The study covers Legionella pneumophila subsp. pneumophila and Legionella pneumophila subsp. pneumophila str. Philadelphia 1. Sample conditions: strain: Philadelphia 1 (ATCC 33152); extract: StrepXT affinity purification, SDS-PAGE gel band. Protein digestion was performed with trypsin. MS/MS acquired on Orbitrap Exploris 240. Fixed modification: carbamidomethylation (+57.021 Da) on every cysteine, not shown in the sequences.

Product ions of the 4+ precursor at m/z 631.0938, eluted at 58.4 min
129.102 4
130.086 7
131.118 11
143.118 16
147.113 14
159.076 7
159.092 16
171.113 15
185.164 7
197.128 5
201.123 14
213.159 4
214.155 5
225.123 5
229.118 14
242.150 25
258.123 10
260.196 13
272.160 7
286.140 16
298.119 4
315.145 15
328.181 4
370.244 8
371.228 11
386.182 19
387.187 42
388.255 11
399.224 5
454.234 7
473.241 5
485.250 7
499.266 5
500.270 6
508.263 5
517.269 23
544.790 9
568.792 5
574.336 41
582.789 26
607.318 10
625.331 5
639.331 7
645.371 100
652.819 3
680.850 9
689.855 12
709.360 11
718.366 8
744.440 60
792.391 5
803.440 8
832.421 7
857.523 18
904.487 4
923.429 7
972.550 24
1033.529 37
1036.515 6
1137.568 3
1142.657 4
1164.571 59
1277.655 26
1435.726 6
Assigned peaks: 147.11 y(1) +K, 260.20 y(2) +I, 388.26 y(3) +Q, 574.34 y(4) +W, 645.37 y(5) +A, 744.44 y(6) +V, 857.52 y(7) +L, 972.55 y(8) +D, 1142.66 y(10) +GL, 242.15 b(2) +LQ, 607.32 b(5) +VEH, 803.44 b(7) +PV, 904.49 b(8) +T, 1033.53 b(9) +E, 517.27 b(9)++, 1164.57 b(10) +M, 582.79 b(10)++, 1277.66 b(11) +I, 639.33 b(11)++, 689.86 b(12)++ +T, 1435.73 b(13) +G, 718.37 b(13)++, 832.42 b(15)++ +LD, 129.10 y(1)-H2O, 130.09 y(1)-NH3, 370.24 y(3)-H2O, 371.23 y(3)-NH3, 225.12 b(2)-NH3, 508.26 b(9)-H2O++, 680.85 b(12)-H2O++, 709.36 b(13)-H2O++, 214.16 a(2), 143.12 internal GL-CO, 159.08 internal TG, 171.11 internal GL, 185.16 internal LV-CO, 197.13 internal PV, 201.12 internal VT, 213.16 internal LV, 229.12 internal VE, 258.12 internal AW, 272.16 internal ITG, 286.14 internal GLD, 315.15 internal WQ, 386.18 internal AWQ, 387.19 internal TGLD, 399.22 internal GLDL, 485.25 internal VAWQ, 499.27 internal AWQI, 159.09 immonium W, 500.27 internal AWQI M+1
Plausible peptides:
1. LQVEHPVTEMITGLDLVAWQIK as its M+1 isotope | 99%
Mods: none
Elemental formula: C115H186N28O33S
Theoretical neutral mass: 2519.3458 Da
Matched intensity: 92%
Bond coverage: 17 of 21
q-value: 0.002
From protein: Biotin carboxylase (lpg1829, Q5ZUG9)
Taxon: Legionella pneumophila
Order not fixed by the main ion series: L1-Q2, V3-H5, P6-V7